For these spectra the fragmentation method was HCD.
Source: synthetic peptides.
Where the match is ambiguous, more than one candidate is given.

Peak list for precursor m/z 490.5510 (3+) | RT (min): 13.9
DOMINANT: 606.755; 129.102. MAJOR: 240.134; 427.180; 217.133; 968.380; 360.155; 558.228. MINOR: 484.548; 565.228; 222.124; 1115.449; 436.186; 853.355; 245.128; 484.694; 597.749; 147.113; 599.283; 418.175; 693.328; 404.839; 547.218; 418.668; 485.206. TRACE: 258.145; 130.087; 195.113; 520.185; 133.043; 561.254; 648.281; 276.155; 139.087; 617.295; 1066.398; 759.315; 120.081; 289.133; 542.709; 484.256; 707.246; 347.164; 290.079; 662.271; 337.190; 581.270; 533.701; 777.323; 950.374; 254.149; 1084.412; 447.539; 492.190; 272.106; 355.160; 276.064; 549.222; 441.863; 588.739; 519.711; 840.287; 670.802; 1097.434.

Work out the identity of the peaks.
- 147.11: y1 +K
- 276.16: y2 +E
- 436.19: y3 +C[Carbamidomethyl]
- 565.23: y4 +E
- 693.33: y5 +K
- 347.16: y5++
- 853.36: y6 +C[Carbamidomethyl]
- 427.18: y6++
- 968.38: y7 +D
- 484.69: y7++
- 1115.45: y8 +F
- 558.23: y8++
- 606.76: y9++ +P
- 404.84: y9+++
- 670.80: y10++ +K
- 447.54: y10+++
- 258.15: b2 +EK
- 617.30: b5 +PFD
- 777.32: b6 +C[Carbamidomethyl]
- 597.75: b9++ +KEC[Carbamidomethyl]
- 662.27: b10++ +E
- 129.10: y1-H2O
- 130.09: y1-NH3
- 418.18: y3-H2O
- 547.22: y4-H2O
- 418.67: y6-NH3++
- 950.37: y7-H2O
- 1097.43: y8-H2O
- 549.22: y8-H2O++
- 240.13: b2-H2O
- 337.19: b3-H2O
- 484.26: b4-H2O
- 599.28: b5-H2O
- 759.32: b6-H2O
- 588.74: b9-H2O++
- 484.55: p-H2O+++
- 217.13: int. PF-CO
- 245.13: int. PF
- 276.06: int. DC[Carbamidomethyl]
- 289.13: int. C[Carbamidomethyl]K
- 290.08: int. EC[Carbamidomethyl]
- 360.16: int. PFD
- 520.19: int. PFDC[Carbamidomethyl]
- 648.28: int. PFDC[Carbamidomethyl]K
- 120.08: immonium F
- 133.04: immonium C(cam)

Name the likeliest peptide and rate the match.
EKPFDC[Carbamidomethyl]KEC[Carbamidomethyl]EK
Posterior probability: 0.99